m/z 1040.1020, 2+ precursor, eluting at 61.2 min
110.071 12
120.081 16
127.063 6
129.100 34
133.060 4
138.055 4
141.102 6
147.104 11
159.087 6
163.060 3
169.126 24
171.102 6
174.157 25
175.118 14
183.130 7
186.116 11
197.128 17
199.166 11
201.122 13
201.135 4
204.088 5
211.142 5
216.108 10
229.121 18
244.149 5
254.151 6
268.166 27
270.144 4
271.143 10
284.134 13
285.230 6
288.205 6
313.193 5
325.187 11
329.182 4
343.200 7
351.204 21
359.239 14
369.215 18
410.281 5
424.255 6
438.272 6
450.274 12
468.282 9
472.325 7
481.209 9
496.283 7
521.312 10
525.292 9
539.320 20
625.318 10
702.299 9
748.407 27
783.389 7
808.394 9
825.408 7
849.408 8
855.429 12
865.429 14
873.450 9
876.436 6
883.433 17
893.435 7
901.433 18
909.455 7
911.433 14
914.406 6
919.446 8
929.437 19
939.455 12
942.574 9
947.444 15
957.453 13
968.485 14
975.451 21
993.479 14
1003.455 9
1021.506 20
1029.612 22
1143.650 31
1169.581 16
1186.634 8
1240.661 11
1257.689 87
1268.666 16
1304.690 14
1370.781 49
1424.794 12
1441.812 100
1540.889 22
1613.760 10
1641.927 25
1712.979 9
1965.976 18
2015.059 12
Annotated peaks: y1 at 175.118 | b3 at 268.166 | y2 at 288.205 | int. ATVA at 343.200 | y3 at 359.239 | int. PVAT at 369.215 | b5 at 438.272 | int. PVATV at 468.282 | y4 at 472.325 | b6-H2O at 521.312 | b6 at 539.320 | y9 at 942.574 | y10 at 1029.612 | y11 at 1143.650 | y12-NH3 at 1240.661 | y12 at 1257.689 | y13 at 1370.781 | y14-NH3 at 1424.794 | y14 at 1441.812 | y15 at 1540.889 | y16 at 1641.927 | y17 at 1712.979
Shortlist: {"GIPVATVAINNSTNAALLAIR": "firm"}
Modified residues: none | Calculated mass: 2078.1848 Da | Error: +2.2 ppm | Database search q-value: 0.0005 | Neutral mass: 2078.189 Da | Order taken from the database: G1-P3, T13-L17

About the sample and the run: Protein digestion was performed with trypsin.